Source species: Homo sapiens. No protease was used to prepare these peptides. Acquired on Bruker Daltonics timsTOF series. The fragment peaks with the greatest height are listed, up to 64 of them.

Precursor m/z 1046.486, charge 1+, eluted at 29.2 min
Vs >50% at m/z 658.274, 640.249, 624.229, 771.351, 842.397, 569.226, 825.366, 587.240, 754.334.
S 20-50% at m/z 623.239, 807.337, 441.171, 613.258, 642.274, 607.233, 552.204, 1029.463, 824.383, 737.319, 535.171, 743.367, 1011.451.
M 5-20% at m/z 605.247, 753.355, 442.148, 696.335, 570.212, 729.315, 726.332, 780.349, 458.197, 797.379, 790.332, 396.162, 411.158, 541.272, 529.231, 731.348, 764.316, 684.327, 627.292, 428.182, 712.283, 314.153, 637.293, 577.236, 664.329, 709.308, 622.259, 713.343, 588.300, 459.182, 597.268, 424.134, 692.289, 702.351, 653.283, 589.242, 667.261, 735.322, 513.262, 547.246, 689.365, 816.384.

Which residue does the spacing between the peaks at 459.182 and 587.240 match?
The spacing comes out at 128.058. That corresponds to glutamine (Q), residue mass 128.059.

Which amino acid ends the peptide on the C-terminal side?
The residue is tryptophan (W).

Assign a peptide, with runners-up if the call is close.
{"ETNNQALAW": "firm"}

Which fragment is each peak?
658.274 = b6, 640.249 = b6-H2O, 771.351 = b7, 842.397 = b8, 569.226 = b5-H2O, 825.366 = b8-NH3, 587.240 = b5, 754.334 = b7-NH3, 441.171 = b4-H2O, 1029.463 = parent-NH3, 824.383 = b8-H2O, 743.367 = a7, 753.355 = b7-H2O, 442.148 = b4-NH3, 570.212 = b5-NH3, 458.197 = internal TNNQ, 428.182 = internal NNQA, 588.300 = y5, 459.182 = b4, 702.351 = y6, 816.384 = y7